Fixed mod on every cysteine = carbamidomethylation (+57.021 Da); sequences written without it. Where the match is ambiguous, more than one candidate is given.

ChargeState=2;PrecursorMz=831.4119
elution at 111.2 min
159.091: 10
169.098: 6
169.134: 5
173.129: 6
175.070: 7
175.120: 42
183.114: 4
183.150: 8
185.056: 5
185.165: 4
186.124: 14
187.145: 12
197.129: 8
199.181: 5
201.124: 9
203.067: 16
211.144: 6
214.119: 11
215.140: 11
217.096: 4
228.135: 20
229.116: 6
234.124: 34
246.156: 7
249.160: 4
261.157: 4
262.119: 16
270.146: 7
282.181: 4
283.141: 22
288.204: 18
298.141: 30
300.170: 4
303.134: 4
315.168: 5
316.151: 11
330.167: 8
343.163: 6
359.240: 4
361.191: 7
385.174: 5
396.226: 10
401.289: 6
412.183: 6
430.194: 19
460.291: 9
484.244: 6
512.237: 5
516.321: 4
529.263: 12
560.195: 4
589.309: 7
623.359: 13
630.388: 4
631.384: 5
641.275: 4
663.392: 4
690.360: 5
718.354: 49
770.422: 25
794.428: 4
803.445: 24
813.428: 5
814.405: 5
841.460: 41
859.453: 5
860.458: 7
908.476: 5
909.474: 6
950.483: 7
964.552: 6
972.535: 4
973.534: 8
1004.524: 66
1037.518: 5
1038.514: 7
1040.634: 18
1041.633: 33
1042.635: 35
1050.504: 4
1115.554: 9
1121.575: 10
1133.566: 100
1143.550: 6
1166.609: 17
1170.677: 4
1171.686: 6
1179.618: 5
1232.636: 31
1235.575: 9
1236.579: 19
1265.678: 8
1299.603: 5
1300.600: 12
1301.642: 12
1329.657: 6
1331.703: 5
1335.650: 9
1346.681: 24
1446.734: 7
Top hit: DSLNVEYAFYTLAR (confident)
Modifications: none
Theoretical neutral mass: 1660.8097 Da
Mass error: -0.3 ppm
Share of listed intensity explained: 49%
Fragment ions:
- 173.129: int SL-CO
- 175.070: a2
- 175.120: y1
- 183.114: int SL-H2O
- 185.056: b2-H2O
- 186.124: int NV-CO
- 187.145: int TL-CO
- 197.129: int TL-H2O
- 201.124: int SL
- 203.067: b2
- 214.119: int NV
- 215.140: int TL
- 228.135: int LN
- 246.156: y2
- 298.141: b3-H2O
- 315.168: int SLN
- 316.151: b3
- 343.163: int NVE
- 359.240: y3
- 412.183: b4-H2O
- 430.194: b4
- 460.291: y4
- 512.237: b5-NH3
- 529.263: b5
- 623.359: y5
- 641.275: b6-NH3
- 770.422: y6
- 841.460: y7
- 1004.524: y8
- 1115.554: y9-H2O
- 1133.566: y9
- 1232.636: y10
- 1329.657: y11-NH3
- 1346.681: y11
Apparently also in the isolation window: NFVDM[Oxidation]ENMFDLLR [z=2] - b2 262.119, y2 288.204, b3 361.191, y3 401.289, y6 794.428, y8 1037.518

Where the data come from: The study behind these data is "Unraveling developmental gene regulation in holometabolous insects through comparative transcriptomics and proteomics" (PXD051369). The sample analysed here came from Bombyx mori. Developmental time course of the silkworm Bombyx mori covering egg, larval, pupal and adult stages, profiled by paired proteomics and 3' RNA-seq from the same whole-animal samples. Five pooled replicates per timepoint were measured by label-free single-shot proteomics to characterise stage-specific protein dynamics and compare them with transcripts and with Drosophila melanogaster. Sample conditions: material: whole animal; time: pupa, day 3 post-pupation; stage: pupa. Proteolysis was carried out with trypsin. The fragmentation method was HCD, and the measurements were made on Orbitrap Exploris 480.